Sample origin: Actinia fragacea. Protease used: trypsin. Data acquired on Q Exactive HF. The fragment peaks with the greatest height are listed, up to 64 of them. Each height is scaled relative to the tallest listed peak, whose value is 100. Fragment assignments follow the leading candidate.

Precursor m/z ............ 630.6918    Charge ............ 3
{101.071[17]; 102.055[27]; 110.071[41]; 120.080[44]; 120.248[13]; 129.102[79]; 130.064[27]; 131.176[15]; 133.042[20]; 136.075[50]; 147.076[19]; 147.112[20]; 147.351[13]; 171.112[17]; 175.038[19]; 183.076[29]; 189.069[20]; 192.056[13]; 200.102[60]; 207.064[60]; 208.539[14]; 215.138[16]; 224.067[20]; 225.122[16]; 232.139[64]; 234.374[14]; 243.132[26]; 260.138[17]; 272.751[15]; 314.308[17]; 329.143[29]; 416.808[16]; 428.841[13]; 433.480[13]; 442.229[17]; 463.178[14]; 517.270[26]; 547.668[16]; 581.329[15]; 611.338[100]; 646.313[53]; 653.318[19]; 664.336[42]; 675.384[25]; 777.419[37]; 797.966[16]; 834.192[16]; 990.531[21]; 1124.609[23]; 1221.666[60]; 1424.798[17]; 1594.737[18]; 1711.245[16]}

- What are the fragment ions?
  232.139 y2 +GR | 517.270 y5 +GID | 664.336 y6 +F | 777.419 y7 +L | 1124.609 y10 +PIH | 1221.666 y11 +P | 611.338 y11²⁺ | 675.384 y12²⁺ +K | 200.102 b2 +AQ | 329.143 b3 +E | 442.229 b4 +L | 183.076 b2-NH3 | 171.112 internal GI | 215.138 internal EL-CO | 225.122 internal EL-H2O | 243.132 internal EL | 101.071 imm. Q | 102.055 imm. E | 110.071 imm. H | 120.080 imm. F

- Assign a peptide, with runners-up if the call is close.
  AQELVKPPIHLFGIDGR
Match confidence: 0.99

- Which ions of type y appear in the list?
  y2, y5, y6, y7, y10, y11 and y12.

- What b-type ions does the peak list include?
  b2, b3 and b4.

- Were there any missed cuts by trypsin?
  No, none.